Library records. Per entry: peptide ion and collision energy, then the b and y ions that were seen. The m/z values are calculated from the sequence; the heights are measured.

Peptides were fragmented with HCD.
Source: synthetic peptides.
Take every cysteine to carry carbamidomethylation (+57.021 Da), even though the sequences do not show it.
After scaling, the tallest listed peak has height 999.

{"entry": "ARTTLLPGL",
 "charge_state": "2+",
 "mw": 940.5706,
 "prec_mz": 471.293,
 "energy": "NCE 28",
 "peak_list": [[132.102,36,"y_1+"],[189.123,14,"y_2+"],[228.146,4,"b_2+"],[286.176,730,"y_3+"],[328.708,8,"b_6++"],[377.235,7,"b_7++"],[399.260,20,"y_4+"],[430.241,8,"b_4+"],[543.325,131,"b_5+"],[656.409,999,"b_6+"],[810.483,79,"b_8+"]]}

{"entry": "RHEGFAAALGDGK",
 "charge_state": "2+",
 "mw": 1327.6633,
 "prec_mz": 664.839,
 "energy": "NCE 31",
 "peak_list": [[147.113,230,"y_1+"],[204.134,999,"y_2+"],[294.167,70,"b_2+"],[319.161,223,"y_3+"],[349.672,64,"b_6++"],[376.183,561,"y_4+"],[385.191,218,"b_7++"],[420.709,297,"b_8++"],[423.210,140,"b_3+"],[477.251,18,"b_9++"],[480.231,20,"b_4+"],[489.267,296,"y_5+"],[505.762,14,"b_10++"],[560.304,177,"y_6+"],[563.275,89,"b_11++"],[586.788,48,"y_12++"],[591.786,59,"b_12++"],[627.300,95,"b_5+"],[631.341,77,"y_7+"],[698.337,142,"b_6+"],[702.378,44,"y_8+"],[769.374,294,"b_7+"],[840.411,508,"b_8+"],[849.446,13,"y_9+"],[906.468,90,"y_10+"],[953.495,472,"b_9+"],[1010.517,228,"b_10+"],[1035.510,62,"y_11+"],[1125.544,744,"b_11+"],[1172.569,120,"y_12+"],[1182.565,171,"b_12+"]]}

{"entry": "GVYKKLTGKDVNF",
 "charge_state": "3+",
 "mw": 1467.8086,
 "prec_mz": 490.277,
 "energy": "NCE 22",
 "peak_list": [[157.097,115,"b_2+"],[166.086,555,"y_1+"],[280.129,56,"y_2+"],[345.221,52,"b_6++"],[379.198,18,"y_3+"],[390.698,30,"y_7++"],[395.745,26,"b_7++"],[447.240,16,"y_8++"],[488.303,12,"b_9++"],[511.287,13,"y_9++"],[545.816,71,"b_10++"],[575.335,66,"y_10++"],[576.350,39,"b_5+"],[595.351,254,"b_11++"],[652.372,999,"b_12++"],[656.867,653,"y_11++"],[679.341,60,"y_6+"],[689.434,37,"b_6+"],[780.389,46,"y_7+"]]}

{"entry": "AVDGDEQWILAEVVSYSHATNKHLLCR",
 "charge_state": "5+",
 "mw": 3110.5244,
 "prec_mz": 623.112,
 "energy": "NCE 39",
 "peak_list": [[171.113,861,"b_2+"],[175.119,809,"y_1+"],[281.163,53,"y_4++"],[286.140,195,"b_3+"],[314.176,839,"y_7+++"],[335.150,309,"y_2+"],[349.692,299,"y_5++"],[448.234,532,"y_3+"],[458.188,208,"b_5+"],[521.285,94,"y_8++"],[529.600,135,"y_13+++"],[556.803,224,"y_9++"],[561.318,719,"y_4+"],[562.623,132,"y_14+++"],[587.231,93,"b_6+"],[625.333,590,"y_10++"],[668.849,567,"y_11++"],[698.377,761,"y_5+"],[715.289,324,"b_7+"],[750.380,355,"y_12++"],[793.896,999,"y_13++"],[826.472,179,"y_6+"],[843.431,882,"y_14++"],[885.455,82,"y_22+++"],[892.965,259,"y_15++"],[901.369,267,"b_8+"],[940.515,257,"y_7+"],[957.486,284,"y_16++"],[993.005,200,"y_17++"],[1041.562,565,"y_8+"],[1049.547,89,"y_18++"],[1112.599,626,"y_9+"],[1249.658,167,"y_10+"],[1336.690,152,"y_11+"],[1586.786,67,"y_13+"]]}

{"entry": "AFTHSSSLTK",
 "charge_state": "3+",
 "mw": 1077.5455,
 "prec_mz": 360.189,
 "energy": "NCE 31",
 "peak_list": [[147.113,703,"y_1+"],[219.113,96,"b_2+"],[248.160,836,"y_2+"],[361.245,98,"y_3+"],[380.203,581,"y_7++"],[430.727,261,"y_8++"],[448.277,116,"y_4+"],[504.261,70,"y_9++"],[535.309,244,"y_5+"],[622.341,999,"y_6+"],[759.400,257,"y_7+"],[860.447,63,"y_8+"]]}

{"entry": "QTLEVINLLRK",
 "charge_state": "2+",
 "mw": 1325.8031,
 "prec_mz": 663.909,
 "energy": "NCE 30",
 "peak_list": [[147.113,296,"y_1+"],[230.114,344,"b_2+"],[303.214,159,"y_2+"],[343.198,117,"b_3+"],[378.758,42,"y_6++"],[416.298,156,"y_3+"],[428.292,50,"y_7++"],[472.240,98,"b_4+"],[492.814,173,"y_8++"],[529.382,141,"y_4+"],[549.356,348,"y_9++"],[571.309,171,"b_5+"],[590.856,278,"b_10++"],[599.880,161,"y_10++"],[643.425,684,"y_5+"],[756.509,999,"y_6+"],[855.577,746,"y_7+"],[984.620,573,"y_8+"],[1097.704,705,"y_9+"],[1198.752,140,"y_10+"]]}

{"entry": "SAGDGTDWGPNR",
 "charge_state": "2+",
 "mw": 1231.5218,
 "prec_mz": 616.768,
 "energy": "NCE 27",
 "peak_list": [[159.076,651,"b_2+"],[175.119,97,"y_1+"],[216.098,180,"b_3+"],[289.162,23,"y_2+"],[331.125,295,"b_4+"],[386.215,314,"y_3+"],[388.146,46,"b_5+"],[423.199,12,"y_7++"],[443.236,999,"y_4+"],[451.709,45,"y_8++"],[489.194,50,"b_6+"],[509.223,25,"y_9++"],[537.734,309,"y_10++"],[573.252,109,"y_11++"],[604.221,114,"b_7+"],[629.315,686,"y_5+"],[744.342,555,"y_6+"],[790.300,65,"b_8+"],[845.390,221,"y_7+"],[847.322,36,"b_9+"],[902.411,555,"y_8+"],[1017.438,199,"y_9+"],[1058.417,14,"b_11+"],[1074.460,715,"y_10+"],[1145.497,9,"y_11+"]]}

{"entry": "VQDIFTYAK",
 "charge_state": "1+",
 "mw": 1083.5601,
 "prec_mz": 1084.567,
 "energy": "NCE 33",
 "peak_list": [[147.113,77,"y_1+"],[218.150,185,"y_2+"],[228.134,294,"b_2+"],[343.161,999,"b_3+"],[381.213,198,"y_3+"],[456.245,223,"b_4+"],[482.261,371,"y_4+"],[603.314,69,"b_5+"],[629.329,282,"y_5+"],[742.413,99,"y_6+"],[857.440,59,"y_7+"]]}

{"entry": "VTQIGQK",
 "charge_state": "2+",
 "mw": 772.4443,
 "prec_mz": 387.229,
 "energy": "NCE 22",
 "peak_list": [[147.113,160,"y_1+"],[201.123,83,"b_2+"],[275.171,77,"y_2+"],[287.171,953,"y_5++"],[332.193,423,"y_3+"],[573.336,999,"y_5+"]]}

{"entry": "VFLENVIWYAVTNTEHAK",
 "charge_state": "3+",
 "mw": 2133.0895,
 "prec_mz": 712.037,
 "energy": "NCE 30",
 "peak_list": [[147.113,90,"y_1+"],[247.144,999,"b_2+"],[585.299,114,"y_5+"],[660.323,91,"y_11++"],[699.342,261,"y_6+"],[702.382,62,"b_6+"],[716.865,224,"y_12++"],[800.390,819,"y_7+"],[823.420,74,"y_14++"],[887.942,219,"y_15++"],[899.458,550,"y_8+"],[944.484,352,"y_16++"],[970.495,868,"y_9+"],[1018.018,110,"y_17++"],[1133.559,772,"y_10+"],[1319.638,664,"y_11+"],[1432.722,199,"y_12+"]]}